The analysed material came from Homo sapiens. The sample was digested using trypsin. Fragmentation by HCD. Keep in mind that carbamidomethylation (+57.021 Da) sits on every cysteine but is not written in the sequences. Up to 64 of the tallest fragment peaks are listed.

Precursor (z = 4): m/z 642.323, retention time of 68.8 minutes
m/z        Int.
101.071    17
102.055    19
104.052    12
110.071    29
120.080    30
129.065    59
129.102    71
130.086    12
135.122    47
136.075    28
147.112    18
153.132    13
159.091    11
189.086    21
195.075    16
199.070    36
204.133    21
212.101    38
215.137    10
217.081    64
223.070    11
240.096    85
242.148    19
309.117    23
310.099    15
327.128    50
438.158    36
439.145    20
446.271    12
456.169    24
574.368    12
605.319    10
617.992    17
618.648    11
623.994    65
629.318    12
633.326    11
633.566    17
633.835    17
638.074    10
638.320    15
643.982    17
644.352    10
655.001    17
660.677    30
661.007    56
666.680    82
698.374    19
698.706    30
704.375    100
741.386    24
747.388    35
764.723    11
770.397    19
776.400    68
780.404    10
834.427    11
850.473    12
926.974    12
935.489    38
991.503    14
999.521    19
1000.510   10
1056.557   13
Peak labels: 147.112 [y1 +K], 204.133 [y2 +G], 446.271 [y4 +NK], 574.368 [y5 +K], 850.473 [y7 +FE], 935.489 [y15++], 623.994 [y15+++], 999.521 [y16++ +Q], 666.680 [y16+++], 704.375 [y17+++ +L], 747.388 [y18+++ +E], 776.400 [y19+++ +S], 240.096 [b2 +[Gln->pyro-Glu]-QQ], 327.128 [b3 +S], 456.169 [b4 +E], 129.102 [y1-H2O], 130.086 [y1-NH3], 926.974 [y15-NH3++], 223.070 [b2-NH3], 309.117 [b3-H2O], 310.099 [b3-NH3], 438.158 [b4-H2O], 439.145 [b4-NH3], 212.101 [a2], 189.086 [internal-SE-CO], 199.070 [internal-SE-H2O], 217.081 [internal-SE], 242.148 [internal-LQ], 101.071 [imm Q], 102.055 [imm E], 120.080 [imm F], 136.075 [imm Y]
Rank 1: [Gln->pyro-Glu]-QQSELQSQVRYKEEFEKNKGK
Posterior probability: 99%
Modified residues: cyclisation to pyroglutamate on the N-terminus
Elemental formula: C111H176N32O38
Share of listed intensity explained: 65%
Bond coverage: 10 of 20
Protein: LIM and SH3 domain protein 1 (LASP1, Q14847)
Measured neutral mass: 2565.263 Da